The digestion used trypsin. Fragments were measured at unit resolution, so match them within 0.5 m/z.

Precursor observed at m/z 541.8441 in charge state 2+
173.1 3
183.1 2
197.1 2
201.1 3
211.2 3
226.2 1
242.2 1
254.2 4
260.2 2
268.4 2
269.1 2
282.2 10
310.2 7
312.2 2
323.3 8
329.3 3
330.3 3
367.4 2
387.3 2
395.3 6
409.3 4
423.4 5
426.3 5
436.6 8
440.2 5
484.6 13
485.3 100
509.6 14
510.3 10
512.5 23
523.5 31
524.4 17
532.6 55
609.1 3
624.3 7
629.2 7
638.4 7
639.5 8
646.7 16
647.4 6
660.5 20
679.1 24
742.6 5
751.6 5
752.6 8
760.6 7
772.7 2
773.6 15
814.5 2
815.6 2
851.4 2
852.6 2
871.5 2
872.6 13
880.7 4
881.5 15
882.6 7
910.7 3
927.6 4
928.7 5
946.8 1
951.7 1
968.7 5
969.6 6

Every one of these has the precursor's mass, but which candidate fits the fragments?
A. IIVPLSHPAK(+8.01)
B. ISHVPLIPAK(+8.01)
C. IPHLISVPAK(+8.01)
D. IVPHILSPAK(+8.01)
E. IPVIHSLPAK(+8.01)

Answer: E

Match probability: 99%
Ions assigned: 485.3 [y_9++], 532.6 [precursor-H2O++], 523.5 [y_5+], 660.5 [y_6+], 773.6 [y_7+], 872.6 [y_8+], 282.2 [a_3+], 323.3 [y_3+], 310.2 [b_3+], 760.6 [b_7+], 969.6 [y_9+], 647.4 [b_6+], 742.6 [b_7-H2O+], 928.7 [b_9+], 423.4 [b_4+], 211.2 [b_2+], 910.7 [b_9-H2O+], 387.3 [y_7++], 951.7 [y_9-H2O+], 226.2 [y_2+]